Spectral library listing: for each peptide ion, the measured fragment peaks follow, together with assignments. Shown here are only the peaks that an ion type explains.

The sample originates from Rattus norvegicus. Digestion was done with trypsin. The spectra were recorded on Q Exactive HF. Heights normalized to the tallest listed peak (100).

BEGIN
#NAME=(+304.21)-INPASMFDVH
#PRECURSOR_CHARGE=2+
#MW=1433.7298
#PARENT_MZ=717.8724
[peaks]
1434.735:7 (parent);
1279.674:4 (b9);
1180.600:35 (b8);
1065.574:4 (b7);
1017.443:2 (y9);
918.504:11 (b6);
903.404:6 (y8);
900.494:6 (b6-H2O);
890.510:3 (a6);
787.464:31 (b5);
769.453:15 (b5-H2O);
759.469:3 (a5);
735.314:3 (y6);
700.432:21 (b4);
672.437:5 (a4);
649.266:8 (internal PASMFD);
648.281:3 (y5);
629.395:6 (b3);
532.342:47 (b2);
517.241:4 (y4);
504.347:3 (a2);
481.175:3 (internal SMFD);
418.299:36 (b1);
394.143:4 (internal MFD);
390.304:12 (a1);
370.172:8 (y3);
305.215:13 (whole tag);
263.103:3 (internal FD);
256.129:3 (internal PAS);
255.146:21 (y2);
238.119:3 (internal PAS-H2O);
237.135:5 (y2-H2O);
219.080:3 (internal SM);
191.085:3 (internal SM-CO);
156.077:100 (y1);
120.081:18 (imm F);
110.071:50 (imm H)
END
Confidence: 99%

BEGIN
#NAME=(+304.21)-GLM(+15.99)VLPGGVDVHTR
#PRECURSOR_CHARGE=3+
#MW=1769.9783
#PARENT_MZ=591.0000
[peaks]
1050.567:2 (y10);
937.484:100 (y9);
920.459:6 (y9-NH3);
919.474:3 (y9-H2O);
840.431:21 (y8);
834.507:5 (b5);
823.402:1 (y8-NH3);
806.516:1 (a5);
783.411:6 (y7);
770.509:3 (b5-CH4SO);
726.391:2 (y6);
721.423:34 (b4);
693.429:9 (a4);
657.425:8 (b4-CH4SO);
627.320:6 (y5);
622.355:67 (b3);
610.293:1 (y5-NH3);
558.357:7 (b3-CH4SO);
512.294:15 (y4);
495.267:1 (y4-NH3);
475.320:31 (b2);
447.325:2 (a2);
426.198:2 (internal PGGVD);
420.719:1 (y8(2+));
413.226:3 (y3);
396.199:2 (y3-NH3);
362.236:3 (b1);
305.214:2 (whole tag);
276.167:2 (y2);
212.103:3 (internal PGG);
175.119:4 (y1);
155.081:3 (internal PG);
110.071:5 (imm H)
END
Confidence: 99%

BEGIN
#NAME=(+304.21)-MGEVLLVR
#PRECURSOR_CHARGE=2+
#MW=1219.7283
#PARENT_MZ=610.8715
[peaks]
1220.736:100 (parent);
947.556:10 (b6);
834.471:27 (b5);
806.476:2 (a5);
785.488:9 (y7);
728.464:5 (y6);
721.388:27 (b4);
622.319:15 (b3);
599.424:13 (y5);
436.255:4 (b1);
387.271:3 (y3);
305.214:8 (whole tag);
274.187:3 (y2);
257.161:6 (y2-NH3);
175.119:29 (y1);
158.092:4 (y1-NH3)
END
Confidence: 99%